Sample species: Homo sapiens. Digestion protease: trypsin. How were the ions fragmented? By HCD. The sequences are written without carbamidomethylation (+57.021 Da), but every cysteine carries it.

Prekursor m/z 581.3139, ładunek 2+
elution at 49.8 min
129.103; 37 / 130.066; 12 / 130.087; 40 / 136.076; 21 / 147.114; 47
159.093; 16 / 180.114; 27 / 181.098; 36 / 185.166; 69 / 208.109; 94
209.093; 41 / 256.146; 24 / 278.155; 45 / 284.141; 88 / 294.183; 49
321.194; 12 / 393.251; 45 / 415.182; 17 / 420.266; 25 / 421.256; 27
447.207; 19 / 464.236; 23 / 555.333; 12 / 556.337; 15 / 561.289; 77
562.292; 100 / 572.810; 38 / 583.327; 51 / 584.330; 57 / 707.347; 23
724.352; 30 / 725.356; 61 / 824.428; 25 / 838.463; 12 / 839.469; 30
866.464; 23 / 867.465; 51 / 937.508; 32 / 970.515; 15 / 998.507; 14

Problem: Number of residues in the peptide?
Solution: Residue count: 9.

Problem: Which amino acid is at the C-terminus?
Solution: K (lysine).

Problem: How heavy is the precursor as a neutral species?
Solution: Applying (m/z − 1.00728) × 2 yields 1160.613 Da.

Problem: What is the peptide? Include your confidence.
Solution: QPIVYPWMK
Confidence: 0.99

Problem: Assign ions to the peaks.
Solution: 208.109 = b2-H2O, 561.289 = y4, 583.327 = b5-H2O, 147.114 = y1, 278.155 = y2, 209.093 = b2-NH3, 130.087 = y1-NH3, 129.103 = y1-H2O, 724.352 = y5, 420.266 = b4-H2O, 866.464 = b7-H2O, 464.236 = y3, 136.076 = immonium Y, 447.207 = y3-NH3, 415.182 = int. PWM, 159.093 = immonium W, 321.194 = b3-H2O

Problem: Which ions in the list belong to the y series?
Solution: y1, y2, y3, y4 and y5.

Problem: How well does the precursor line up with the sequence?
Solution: The expected m/z is 581.3099, making the error +6.9 ppm.